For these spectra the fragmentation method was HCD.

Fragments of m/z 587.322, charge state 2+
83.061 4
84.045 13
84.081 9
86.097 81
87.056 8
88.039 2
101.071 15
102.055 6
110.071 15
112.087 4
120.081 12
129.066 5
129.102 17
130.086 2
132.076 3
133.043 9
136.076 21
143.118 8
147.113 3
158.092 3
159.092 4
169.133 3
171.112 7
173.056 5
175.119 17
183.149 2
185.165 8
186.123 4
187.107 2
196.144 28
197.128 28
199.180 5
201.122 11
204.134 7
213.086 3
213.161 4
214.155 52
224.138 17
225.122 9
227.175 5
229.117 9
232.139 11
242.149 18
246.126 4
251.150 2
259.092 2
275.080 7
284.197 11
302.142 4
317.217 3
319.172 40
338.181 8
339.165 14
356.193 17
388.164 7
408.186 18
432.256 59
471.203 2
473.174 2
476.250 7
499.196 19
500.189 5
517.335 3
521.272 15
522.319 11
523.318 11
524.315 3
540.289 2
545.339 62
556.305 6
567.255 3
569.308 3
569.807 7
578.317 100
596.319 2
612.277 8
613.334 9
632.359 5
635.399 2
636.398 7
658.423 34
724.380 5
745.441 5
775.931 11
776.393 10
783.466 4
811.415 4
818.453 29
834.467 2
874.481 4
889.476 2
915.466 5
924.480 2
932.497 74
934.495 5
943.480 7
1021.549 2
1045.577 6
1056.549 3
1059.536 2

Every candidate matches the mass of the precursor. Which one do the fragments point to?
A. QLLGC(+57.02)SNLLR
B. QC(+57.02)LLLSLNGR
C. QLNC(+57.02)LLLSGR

Answer: C

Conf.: 0.99
Fragment matches:
mz,ion
84.045,immonium Q-NH3
86.097,immonium L/I
87.056,immonium N
101.071,a1
112.087,immonium R-NH3
133.043,immonium C(cam)
158.092,y1-NH3
175.119,y1
199.180,LL-CO internal
201.122,LS internal
214.155,a2
224.138,b2-H2O
225.122,b2-NH3
227.175,LL internal
232.139,y2
242.149,b2
275.080,NC(+57.02) internal
302.142,y3-NH3
319.172,y3
338.181,b3-H2O
339.165,b3-NH3
356.193,b3
388.164,LNC(+57.02) internal
432.256,y4
499.196,b4-NH3
545.339,y5
578.317,prec-H2O++
612.277,b5-NH3
658.423,y6
724.380,b6-H2O
818.453,y7
915.466,y8-NH3
932.497,y8
1045.577,y9